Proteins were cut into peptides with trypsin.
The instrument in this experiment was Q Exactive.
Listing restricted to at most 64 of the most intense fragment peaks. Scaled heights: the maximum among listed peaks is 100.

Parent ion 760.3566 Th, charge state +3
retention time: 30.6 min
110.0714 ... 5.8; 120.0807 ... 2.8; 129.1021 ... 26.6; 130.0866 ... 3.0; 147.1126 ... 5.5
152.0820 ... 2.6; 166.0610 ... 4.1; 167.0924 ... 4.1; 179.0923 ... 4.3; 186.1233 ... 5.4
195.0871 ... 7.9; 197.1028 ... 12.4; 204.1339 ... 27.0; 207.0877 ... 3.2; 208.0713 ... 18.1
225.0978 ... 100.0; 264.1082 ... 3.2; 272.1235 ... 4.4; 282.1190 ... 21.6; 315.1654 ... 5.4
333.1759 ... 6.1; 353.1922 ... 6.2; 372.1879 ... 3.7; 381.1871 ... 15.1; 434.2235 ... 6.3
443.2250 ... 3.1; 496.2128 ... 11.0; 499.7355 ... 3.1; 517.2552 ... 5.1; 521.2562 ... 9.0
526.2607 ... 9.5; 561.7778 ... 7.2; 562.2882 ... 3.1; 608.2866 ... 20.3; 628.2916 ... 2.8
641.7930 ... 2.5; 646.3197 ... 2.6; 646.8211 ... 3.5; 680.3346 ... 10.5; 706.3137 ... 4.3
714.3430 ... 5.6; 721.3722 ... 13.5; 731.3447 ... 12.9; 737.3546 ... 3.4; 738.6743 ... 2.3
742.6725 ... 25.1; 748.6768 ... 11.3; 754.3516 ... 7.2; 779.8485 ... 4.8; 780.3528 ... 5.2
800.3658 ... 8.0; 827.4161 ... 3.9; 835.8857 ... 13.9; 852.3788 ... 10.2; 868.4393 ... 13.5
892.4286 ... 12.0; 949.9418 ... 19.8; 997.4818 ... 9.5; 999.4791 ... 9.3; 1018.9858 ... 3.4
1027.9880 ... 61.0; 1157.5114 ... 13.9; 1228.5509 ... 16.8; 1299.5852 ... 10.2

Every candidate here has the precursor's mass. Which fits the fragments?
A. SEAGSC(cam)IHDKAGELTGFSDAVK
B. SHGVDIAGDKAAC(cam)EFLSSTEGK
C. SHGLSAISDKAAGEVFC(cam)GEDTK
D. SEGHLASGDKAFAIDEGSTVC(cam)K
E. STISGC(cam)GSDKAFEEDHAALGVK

B
How many b and y ions match? 2 for A, 32 for B, 5 for C, 2 for D and 1 for E.

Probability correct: 0.99
Peak labels:
  225.0978 b2
  1027.9880 y20^2
  204.1339 y2
  129.1021 y1-18
  282.1190 b3
  608.2866 y6
  949.9418 y18^2
  1228.5509 y11
  381.1871 b4
  1157.5114 y10
  835.8857 y16^2
  721.3722 y7
  868.4393 y8
  731.3447 y21^3
  197.1028 a2
  892.4286 y17^2
  496.2128 b5
  680.3346 b7
  1299.5852 y12
  852.3788 b9
  997.4818 y9
  526.2607 b11^2
  999.4791 y19^2
  521.2562 y5
  800.3658 y15^2
  195.0871 internal HG
  754.3516 parent-18^3
  561.7778 b12^2
  434.2235 y4
  353.1922 a4
  333.1759 y3
  110.0714 H immonium
  714.3430 y13^2
  147.1126 y1
  186.1233 y2-18
  315.1654 y3-18
  780.3528 b15^2 isotope
  517.2552 b11-18^2
  779.8485 b15^2
  272.1235 internal GVD
  706.3137 b14^2
  167.0924 y3^2
  372.1879 internal AGDK
  1018.9858 y20-18^2
  737.3546 b8
  264.1082 b3-18
  207.0877 b2-18
  130.0866 y1-17
  120.0807 F immonium
  641.7930 b13^2